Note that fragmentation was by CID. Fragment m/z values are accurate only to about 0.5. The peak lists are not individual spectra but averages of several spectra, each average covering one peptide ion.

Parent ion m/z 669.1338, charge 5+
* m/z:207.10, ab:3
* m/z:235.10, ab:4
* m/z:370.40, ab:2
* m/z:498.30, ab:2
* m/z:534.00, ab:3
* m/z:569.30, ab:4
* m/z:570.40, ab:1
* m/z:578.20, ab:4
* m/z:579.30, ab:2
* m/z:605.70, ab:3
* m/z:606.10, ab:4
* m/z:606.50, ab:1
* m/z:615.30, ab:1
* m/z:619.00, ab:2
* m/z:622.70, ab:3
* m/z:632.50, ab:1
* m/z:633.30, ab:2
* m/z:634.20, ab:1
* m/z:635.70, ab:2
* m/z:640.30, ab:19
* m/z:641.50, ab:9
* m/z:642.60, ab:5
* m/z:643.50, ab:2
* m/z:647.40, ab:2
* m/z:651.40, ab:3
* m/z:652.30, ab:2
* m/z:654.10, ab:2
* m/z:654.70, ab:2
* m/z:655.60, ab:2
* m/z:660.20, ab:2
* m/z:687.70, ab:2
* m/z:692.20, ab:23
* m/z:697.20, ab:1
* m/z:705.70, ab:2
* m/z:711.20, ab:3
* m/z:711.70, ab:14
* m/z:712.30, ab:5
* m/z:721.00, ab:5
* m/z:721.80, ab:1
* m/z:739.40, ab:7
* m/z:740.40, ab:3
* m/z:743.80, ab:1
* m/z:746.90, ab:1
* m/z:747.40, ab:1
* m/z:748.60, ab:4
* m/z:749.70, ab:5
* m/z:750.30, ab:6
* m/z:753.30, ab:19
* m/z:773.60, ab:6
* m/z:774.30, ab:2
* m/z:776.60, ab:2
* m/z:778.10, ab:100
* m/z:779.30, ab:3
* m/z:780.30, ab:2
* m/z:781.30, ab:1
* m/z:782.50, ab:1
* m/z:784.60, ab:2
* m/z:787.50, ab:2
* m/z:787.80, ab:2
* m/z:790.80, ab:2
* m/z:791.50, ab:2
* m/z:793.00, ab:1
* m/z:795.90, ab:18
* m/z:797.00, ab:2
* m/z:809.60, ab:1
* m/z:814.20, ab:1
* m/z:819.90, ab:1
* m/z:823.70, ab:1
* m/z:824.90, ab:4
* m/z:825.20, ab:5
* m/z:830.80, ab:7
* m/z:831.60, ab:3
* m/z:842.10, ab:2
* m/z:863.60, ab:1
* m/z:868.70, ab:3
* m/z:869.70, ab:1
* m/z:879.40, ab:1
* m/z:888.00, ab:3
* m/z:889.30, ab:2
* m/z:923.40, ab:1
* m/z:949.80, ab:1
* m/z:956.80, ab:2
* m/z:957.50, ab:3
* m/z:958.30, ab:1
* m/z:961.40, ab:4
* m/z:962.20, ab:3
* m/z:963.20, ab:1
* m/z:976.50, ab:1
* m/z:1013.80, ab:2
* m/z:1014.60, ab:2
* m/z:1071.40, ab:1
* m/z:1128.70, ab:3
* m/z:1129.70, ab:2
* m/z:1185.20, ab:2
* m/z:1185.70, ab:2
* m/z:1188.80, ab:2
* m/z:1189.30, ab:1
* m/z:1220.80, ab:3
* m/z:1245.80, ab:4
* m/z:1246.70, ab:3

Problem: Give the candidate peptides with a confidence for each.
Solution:
  YAVEDFKEIDPIFGTMKDFENLVAAVHDK [99%]

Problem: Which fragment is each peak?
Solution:
207.10 a2
235.10 b2
569.30 y5
570.40 y5 13C
578.20 b5
579.30 b5 13C
640.30 y6
711.70 y19+++
739.40 y7
740.40 y7 13C
888.00 y16++
961.40 y17++

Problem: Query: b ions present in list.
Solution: b2 and b5.

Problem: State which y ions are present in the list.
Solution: y5, y6, y7, y16, y17 and y19.

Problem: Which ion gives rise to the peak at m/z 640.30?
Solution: You are looking at y6 at m/z 640.30, which corresponds to the last 6 residues (AAVHDK), charge 1+.